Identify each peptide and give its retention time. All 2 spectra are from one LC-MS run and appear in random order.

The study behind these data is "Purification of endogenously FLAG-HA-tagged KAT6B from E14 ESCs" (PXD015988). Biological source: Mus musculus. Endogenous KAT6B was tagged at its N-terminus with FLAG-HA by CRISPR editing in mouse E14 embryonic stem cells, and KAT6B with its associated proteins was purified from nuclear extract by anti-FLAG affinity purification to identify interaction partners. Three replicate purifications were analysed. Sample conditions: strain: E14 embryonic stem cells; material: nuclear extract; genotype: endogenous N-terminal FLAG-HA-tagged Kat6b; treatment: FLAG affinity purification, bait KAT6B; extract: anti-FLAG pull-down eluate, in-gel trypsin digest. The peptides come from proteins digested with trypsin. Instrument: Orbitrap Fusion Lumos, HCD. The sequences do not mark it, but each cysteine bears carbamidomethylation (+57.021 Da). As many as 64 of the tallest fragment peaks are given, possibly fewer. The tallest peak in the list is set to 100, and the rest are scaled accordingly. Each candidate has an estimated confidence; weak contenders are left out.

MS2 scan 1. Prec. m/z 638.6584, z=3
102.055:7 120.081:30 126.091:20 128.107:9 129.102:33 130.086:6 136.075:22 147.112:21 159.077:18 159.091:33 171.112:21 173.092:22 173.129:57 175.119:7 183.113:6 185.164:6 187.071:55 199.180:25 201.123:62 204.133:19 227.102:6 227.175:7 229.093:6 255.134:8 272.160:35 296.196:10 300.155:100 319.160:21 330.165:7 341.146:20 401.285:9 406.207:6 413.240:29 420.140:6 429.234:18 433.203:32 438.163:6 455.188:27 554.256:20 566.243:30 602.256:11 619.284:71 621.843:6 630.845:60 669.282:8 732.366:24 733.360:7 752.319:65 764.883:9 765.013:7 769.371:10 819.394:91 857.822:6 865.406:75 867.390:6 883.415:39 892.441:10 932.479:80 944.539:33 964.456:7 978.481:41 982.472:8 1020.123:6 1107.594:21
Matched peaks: 147.112: y1, 204.133: y2, 319.160: y3, 433.203: y4, 619.284: y5, 732.366: y6, 819.394: y7, 932.479: y8, 201.123: b2, 429.234: b4, 769.371: b7, 883.415: b8, 982.472: b9, 129.102: y1-H2O, 130.086: y1-NH3, 602.256: y5-NH3, 183.113: b2-H2O, 296.196: b3-H2O, 865.406: b8-H2O, 173.129: a2, 227.102: int PE, 229.093: int NN, 330.165: int TID, 341.146: int PEN, 455.188: int PENN, 554.256: int PENNV, 102.055: E immonium, 159.091: W immonium
Hits:
- VTIDPENNVISIWNN(deam)GK 0.99
Eluted at 111.6 min

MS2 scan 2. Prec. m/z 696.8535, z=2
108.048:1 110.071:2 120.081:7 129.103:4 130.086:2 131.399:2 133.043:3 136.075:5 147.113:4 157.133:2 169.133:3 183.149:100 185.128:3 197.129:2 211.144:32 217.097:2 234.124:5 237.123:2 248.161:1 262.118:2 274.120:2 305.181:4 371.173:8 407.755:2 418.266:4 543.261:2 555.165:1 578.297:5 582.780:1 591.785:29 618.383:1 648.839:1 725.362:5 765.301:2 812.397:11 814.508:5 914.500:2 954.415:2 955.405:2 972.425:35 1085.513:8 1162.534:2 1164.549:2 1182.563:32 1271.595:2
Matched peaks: 147.113: y1, 248.161: y2, 305.181: y3, 418.266: y4, 578.297: y5, 725.362: y6, 812.397: y7, 972.425: y8, 1085.513: y9, 543.261: y9²⁺, 1182.563: y10, 591.785: y10²⁺, 211.144: b2, 129.103: y1-H2O, 130.086: y1-NH3, 954.415: y8-H2O, 955.405: y8-NH3, 1164.549: y10-H2O, 582.780: y10-H2O²⁺, 183.149: a2, 274.120: int IC, 371.173: int PIC, 555.165: int CSFC, 765.301: int PICSFC, 120.081: F immonium, 133.043: C(cam) immonium
Hits:
- PIPICSFCLGTK 0.99
Eluted at 94.4 min